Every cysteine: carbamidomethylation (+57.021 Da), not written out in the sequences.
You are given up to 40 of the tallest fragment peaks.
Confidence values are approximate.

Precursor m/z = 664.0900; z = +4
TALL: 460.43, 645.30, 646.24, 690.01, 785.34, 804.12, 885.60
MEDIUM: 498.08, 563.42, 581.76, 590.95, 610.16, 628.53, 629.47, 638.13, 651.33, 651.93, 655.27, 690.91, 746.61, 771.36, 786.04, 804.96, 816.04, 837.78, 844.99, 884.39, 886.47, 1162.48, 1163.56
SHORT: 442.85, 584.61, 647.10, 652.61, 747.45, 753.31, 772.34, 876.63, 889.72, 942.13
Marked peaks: y12(2+) 690.01, y12(3+) 460.43, y13(2+) 746.61, y13(3+) 498.08, y14(2+) 804.12, y15(2+) 885.60, y16(2+) 942.13, y16(3+) 628.53, y17(3+) 651.93, y21(3+) 785.34, y23(3+) 837.78, b9 771.36, b10 884.39, b12 1162.48, b13(2+) 638.13, b9-H2O 753.31, y10(2+) or y15(3+) 590.95, b9 iso1 772.34
Leading candidate: AAGTPSSQALYDLPTYLSVTHPHAR [good, 90%]
Modifications: none | Bonds covered: 8 of 24 | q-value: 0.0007 | Source protein: Uncharacterized protein (CHLRE_16g650700v5, A0A2K3CST5) | Protein positions: 97-121 | Protein's organism: Chlamydomonas reinhardtii | Precursor neutral mass: 2652.331 Da

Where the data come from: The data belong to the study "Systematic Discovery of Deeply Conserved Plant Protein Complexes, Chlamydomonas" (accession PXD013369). organism=Chlamydomonas reinhardtii. Experimental condition: run type: fraction series; strain: UTEX 2337 (cell wall-less); material: whole cells; extract: nuclear extract (CelLytic PN kit); method: size exclusion fractionation (BioSep-SEC-s4000), Orbitrap Fusion; fraction: 14. For digestion, trypsin was used. Fragment m/z values are accurate only to about 0.5.